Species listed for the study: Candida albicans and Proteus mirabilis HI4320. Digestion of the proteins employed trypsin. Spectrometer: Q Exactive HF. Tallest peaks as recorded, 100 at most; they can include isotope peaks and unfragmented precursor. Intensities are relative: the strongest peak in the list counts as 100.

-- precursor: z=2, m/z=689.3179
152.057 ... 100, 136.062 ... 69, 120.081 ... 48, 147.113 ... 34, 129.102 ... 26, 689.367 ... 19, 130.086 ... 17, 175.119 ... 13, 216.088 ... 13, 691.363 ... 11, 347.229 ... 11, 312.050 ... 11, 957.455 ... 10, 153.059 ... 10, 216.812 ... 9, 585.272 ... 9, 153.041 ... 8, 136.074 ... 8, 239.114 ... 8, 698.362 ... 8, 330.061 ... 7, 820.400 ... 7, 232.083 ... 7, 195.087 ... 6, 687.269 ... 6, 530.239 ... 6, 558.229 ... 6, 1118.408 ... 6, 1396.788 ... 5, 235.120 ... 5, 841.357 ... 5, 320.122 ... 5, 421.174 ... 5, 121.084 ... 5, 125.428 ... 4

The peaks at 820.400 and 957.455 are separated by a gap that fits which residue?
For a gap of 137.055, the match is histidine (H), with residue mass 137.059.

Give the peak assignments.
* 120.08 = immonium F
* 121.08 = immonium F 13C
* 129.10 = y1-H2O
* 130.09 = y1-NH3
* 147.11 = y1
* 320.12 = b3
* 347.23 = y3
* 421.17 = b4
* 558.23 = b5
* 687.27 = b6
* 691.36 = y7
* 820.40 = y8
* 957.46 = y9

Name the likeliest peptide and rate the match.
GDFTHESGAESLK, 99%